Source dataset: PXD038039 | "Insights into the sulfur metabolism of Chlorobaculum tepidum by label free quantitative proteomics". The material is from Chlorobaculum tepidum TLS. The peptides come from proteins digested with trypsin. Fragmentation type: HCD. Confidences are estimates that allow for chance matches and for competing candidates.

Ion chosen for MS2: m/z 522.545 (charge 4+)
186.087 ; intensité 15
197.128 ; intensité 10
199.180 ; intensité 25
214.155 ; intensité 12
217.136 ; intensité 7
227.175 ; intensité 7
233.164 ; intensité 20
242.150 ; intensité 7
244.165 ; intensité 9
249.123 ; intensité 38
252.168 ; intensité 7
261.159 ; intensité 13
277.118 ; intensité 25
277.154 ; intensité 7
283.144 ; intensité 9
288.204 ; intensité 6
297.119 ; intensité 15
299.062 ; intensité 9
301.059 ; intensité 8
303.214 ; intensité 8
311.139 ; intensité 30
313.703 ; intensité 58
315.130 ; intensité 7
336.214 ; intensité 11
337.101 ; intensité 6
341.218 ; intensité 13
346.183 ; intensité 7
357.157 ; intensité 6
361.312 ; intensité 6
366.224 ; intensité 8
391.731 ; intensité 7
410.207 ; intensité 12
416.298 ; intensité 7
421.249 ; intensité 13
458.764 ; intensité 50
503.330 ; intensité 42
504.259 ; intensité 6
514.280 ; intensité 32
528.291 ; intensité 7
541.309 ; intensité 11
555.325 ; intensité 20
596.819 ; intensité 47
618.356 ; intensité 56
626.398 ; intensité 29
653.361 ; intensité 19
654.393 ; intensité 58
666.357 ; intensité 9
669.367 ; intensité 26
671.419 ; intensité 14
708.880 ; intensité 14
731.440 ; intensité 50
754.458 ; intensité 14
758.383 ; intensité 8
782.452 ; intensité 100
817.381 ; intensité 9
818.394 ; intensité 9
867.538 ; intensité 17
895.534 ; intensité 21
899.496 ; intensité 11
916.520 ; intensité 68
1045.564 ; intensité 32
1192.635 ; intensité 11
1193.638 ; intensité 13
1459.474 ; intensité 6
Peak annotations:
* 303.214 = y(2) +KR
* 416.298 = y(3) +L
* 503.330 = y(4) +S
* 252.168 = y(4)(2+)
* 618.356 = y(5) +D
* 731.440 = y(6) +L
* 366.224 = y(6)(2+)
* 916.520 = y(8) +GQ
* 458.764 = y(8)(2+)
* 1045.564 = y(9) +E
* 1192.635 = y(10) +F
* 596.819 = y(10)(2+)
* 653.361 = y(11)(2+) +I
* 227.175 = b(2) +LL
* 555.325 = b(5) +RDG
* 654.393 = b(6) +V
* 782.452 = b(7) +Q
* 391.731 = b(7)(2+)
* 895.534 = b(8) +I
* 421.249 = y(7)-H2O(2+)
* 899.496 = y(8)-NH3
* 514.280 = y(9)-H2O(2+)
* 708.880 = y(12)-NH3(2+)
* 199.180 = a(2)
* 626.398 = a(6)
* 754.458 = a(7)
* 867.538 = a(8)
* 186.087 = int. GQ
* 214.155 = int. QI-CO
* 233.164 = int. IF-CO
* 242.150 = int. QI
* 249.123 = int. FE-CO
* 261.159 = int. IF
* 277.118 = int. FE
* 297.119 = int. EGQ-H2O
* 315.130 = int. EGQ
* 341.218 = int. VQI
* 1193.638 = y(10) M+1
What it could be: {"LLRDGVQIFEGQLDSLKR": 0.99}
Formula: C92H155N27O28 | Matched intensity: 76% | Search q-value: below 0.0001 | Taxon: Chlorobaculum tepidum | Residues whose order the peaks leave open: R3-G5, G11-Q12, K17-R18